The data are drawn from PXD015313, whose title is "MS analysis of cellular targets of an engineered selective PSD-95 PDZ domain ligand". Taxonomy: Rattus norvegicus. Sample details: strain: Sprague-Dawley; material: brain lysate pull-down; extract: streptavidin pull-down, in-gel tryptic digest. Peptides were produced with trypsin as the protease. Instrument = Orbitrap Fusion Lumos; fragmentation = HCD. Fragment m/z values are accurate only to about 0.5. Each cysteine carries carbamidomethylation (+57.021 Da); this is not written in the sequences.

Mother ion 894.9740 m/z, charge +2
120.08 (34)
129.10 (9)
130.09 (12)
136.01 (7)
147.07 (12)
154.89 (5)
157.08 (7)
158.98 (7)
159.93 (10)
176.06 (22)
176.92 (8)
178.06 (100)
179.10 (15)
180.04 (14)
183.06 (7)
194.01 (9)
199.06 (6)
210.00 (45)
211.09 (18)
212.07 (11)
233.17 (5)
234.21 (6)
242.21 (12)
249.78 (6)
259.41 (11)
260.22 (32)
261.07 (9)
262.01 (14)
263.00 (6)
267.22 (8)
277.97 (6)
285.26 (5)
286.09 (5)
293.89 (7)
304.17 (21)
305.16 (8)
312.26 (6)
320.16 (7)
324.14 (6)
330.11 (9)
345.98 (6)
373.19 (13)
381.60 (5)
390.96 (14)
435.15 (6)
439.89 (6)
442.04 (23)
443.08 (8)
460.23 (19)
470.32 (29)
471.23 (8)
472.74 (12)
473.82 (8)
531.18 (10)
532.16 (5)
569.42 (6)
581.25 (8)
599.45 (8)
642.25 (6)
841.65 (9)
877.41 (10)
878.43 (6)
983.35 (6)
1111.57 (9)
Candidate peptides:
1) [Formyl]-QFSSAEEAALKEPIIK	high
Modified residues: formylation on the N-terminus | Error: +1.6 ppm | Share of listed intensity explained: 33% | Bonds covered: 8 of 15 | Source protein: Methylcrotonoyl-CoA carboxylase beta chain, mitochondrial (Mccc2, Q5XIT9) | Observed mass: 1787.933 Da
Peak labels: 120.08 imm. F | 129.10 a1 or y1-H2O | 130.09 y1-NH3 | 147.07 y1 | 157.08 b1 | 242.21 y2-H2O | 260.22 y2 | 286.09 b2-H2O | 304.17 b2 | 373.19 y3 or b3-H2O | 390.96 b3 | 460.23 b4-H2O | 470.32 y4 | 471.23 y4 isotope | 531.18 b5-H2O | 581.25 y5-H2O | 599.45 y5 | 1111.57 y10